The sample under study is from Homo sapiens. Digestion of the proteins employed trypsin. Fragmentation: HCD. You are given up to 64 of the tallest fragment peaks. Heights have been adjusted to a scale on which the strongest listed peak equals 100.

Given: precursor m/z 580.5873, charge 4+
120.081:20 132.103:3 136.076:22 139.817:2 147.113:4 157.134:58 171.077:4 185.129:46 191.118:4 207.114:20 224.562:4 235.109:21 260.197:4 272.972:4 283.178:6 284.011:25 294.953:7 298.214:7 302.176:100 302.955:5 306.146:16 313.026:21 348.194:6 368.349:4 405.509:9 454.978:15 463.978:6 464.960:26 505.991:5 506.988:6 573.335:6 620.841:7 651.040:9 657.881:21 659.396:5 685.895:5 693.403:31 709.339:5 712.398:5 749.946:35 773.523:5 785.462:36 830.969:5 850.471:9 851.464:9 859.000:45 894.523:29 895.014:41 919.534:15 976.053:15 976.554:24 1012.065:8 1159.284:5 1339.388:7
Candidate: ALLAYAFALAGNQDKRKEVLK
P(correct): 99%
Competing matches: nothing close
Modified residues: none
Elemental formula: C106H175N29O29
Precursor error: +3.9 ppm
Backbone bonds with an ion: 11 of 20
Source protein: Alpha-2-macroglobulin (A2M, P01023)
Location: 1148-1168
Species: Homo sapiens
Observed mass: 2318.320 Da
Explained peaks:
120.081 20 immonium F
132.103 3 ?
136.076 22 immonium Y
139.817 2 ?
147.113 4 y1
157.134 58 a2
171.077 4 ?
185.129 46 b2
191.118 4 ?
207.114 20 int(AY-CO)
224.562 4 ?
235.109 21 int(AY)
260.197 4 y2
272.972 4 ?
283.178 6 ?
284.011 25 ?
294.953 7 ?
298.214 7 b3
302.176 100 ?
302.955 5 ?
306.146 16 int(AYA)
313.026 21 ?
348.194 6 int(LAY)
368.349 4 ?
405.509 9 ?
454.978 15 ?
463.978 6 ?
464.960 26 ?
505.991 5 ?
506.988 6 ?
573.335 6 ?
620.841 7 ?
651.040 9 y17^3
657.881 21 y11^2
659.396 5 ?
685.895 5 ?
693.403 31 y12^2
709.339 5 ?
712.398 5 y19^3
749.946 35 y13^2
773.523 5 ?
785.462 36 y14^2
830.969 5 ?
850.471 9 y15-NH3^2
851.464 9 ?
859.000 45 y15^2
894.523 29 y16^2
895.014 41 ?
919.534 15 ?
976.053 15 y17^2
976.554 24 y17^2 M+1
1012.065 8 ?
1159.284 5 ?
1339.388 7 ?